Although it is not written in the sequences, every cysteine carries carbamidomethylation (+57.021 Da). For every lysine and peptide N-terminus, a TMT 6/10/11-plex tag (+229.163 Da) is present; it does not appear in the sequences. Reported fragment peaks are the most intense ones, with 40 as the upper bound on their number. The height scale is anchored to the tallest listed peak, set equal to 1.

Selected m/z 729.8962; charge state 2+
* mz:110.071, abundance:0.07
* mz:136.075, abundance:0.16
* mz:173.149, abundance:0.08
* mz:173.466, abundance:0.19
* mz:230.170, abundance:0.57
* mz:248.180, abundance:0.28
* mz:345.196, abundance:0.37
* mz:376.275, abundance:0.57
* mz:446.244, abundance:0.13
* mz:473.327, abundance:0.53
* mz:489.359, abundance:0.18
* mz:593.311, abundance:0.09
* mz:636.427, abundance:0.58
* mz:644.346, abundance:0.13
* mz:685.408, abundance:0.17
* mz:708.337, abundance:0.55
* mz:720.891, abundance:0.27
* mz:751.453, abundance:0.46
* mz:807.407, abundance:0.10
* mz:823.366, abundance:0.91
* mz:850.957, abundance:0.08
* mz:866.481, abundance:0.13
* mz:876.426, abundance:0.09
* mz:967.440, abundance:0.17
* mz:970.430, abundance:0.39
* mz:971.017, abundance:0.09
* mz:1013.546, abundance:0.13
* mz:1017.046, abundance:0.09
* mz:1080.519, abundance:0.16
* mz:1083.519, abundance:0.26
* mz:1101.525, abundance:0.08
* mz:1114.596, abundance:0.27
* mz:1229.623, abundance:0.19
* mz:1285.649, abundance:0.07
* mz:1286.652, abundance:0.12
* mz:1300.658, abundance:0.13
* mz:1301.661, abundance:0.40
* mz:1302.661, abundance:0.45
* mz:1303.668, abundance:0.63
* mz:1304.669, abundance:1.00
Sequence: DTFDDFIK - 99%
Calculated mass: 1457.7808 Da; Precursor error: -2.0 ppm; Share of listed intensity explained: 52%; Cleavages seen: 7 of 7; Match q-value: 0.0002; Neutral mass: 1457.778 Da; Order not shown by the fragments: none
Assignments: b5 = 823.366; y3 = 636.427; y1 = 376.275; intact tag = 230.170; b4 = 708.337; y4 = 751.453; b6 = 970.430; b1 = 345.196; precursor-H2O^2 = 720.891; y7 = 1114.596; b7 = 1083.519; y2 = 489.359; y6 = 1013.546; b2 = 446.244; y5 = 866.481; b3 = 593.311

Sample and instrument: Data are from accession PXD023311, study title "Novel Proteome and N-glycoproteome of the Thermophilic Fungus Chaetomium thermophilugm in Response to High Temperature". Organism of origin: Thermochaetoides thermophila. Sample conditions: strain: CGMCC 3.17990; material: mycelium; medium: CCM medium; time: 3 days growth; temperature: 30, 50 and 55 °C mixed in one TMT set; fraction: 9. enzyme=trypsin. Acquired on Q Exactive Plus with HCD.